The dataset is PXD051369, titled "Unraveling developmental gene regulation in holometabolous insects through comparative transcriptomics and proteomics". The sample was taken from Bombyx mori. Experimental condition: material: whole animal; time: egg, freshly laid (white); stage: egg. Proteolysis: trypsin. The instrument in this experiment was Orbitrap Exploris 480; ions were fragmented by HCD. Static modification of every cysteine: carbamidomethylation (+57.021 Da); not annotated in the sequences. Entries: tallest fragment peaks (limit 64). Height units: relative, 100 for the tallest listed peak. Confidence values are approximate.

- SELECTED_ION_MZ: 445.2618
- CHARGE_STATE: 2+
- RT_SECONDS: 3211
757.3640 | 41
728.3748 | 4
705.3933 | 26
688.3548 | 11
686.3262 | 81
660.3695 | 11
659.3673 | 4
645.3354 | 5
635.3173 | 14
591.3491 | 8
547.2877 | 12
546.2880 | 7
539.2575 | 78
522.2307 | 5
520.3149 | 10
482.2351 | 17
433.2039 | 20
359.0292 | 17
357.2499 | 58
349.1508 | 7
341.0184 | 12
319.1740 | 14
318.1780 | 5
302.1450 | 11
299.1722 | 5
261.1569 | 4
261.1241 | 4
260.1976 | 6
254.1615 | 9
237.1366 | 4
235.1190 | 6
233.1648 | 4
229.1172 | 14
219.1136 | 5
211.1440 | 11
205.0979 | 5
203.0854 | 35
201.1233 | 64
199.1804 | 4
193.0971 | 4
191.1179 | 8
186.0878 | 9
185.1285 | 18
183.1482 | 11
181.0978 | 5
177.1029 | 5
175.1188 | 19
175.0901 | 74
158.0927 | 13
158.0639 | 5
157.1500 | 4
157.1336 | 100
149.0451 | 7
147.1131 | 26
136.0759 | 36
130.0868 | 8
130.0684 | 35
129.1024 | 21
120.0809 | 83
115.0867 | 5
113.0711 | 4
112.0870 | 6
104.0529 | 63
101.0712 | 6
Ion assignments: 147.11: y1, 260.20: y2, 357.25: y3, 520.31: y4, 591.35: y5, 705.39: y6, 185.13: b2, 299.17: b3, 129.10: y1-H2O, 130.09: y1-NH3, 157.13: a2, 349.15: int NAY, 136.08: imm. Y
Sequence: AINAYPIK
Estimated confidence: firm, 99%
Elemental formula: C42H68N10O11
Error: +2.4 ppm
Explained intensity: 27%
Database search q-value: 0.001
Source protein: MOSC domain-containing protein (692954, A0A8R2RB64)
Residues: 52-59
Species: Bombyx mori
Probably mixed in: MAFGYSGR (2+), giving 175.12: y1, 203.09: b2, 319.17: y3, 482.24: y4, 539.26: y5, 686.33: y6, 757.36: y7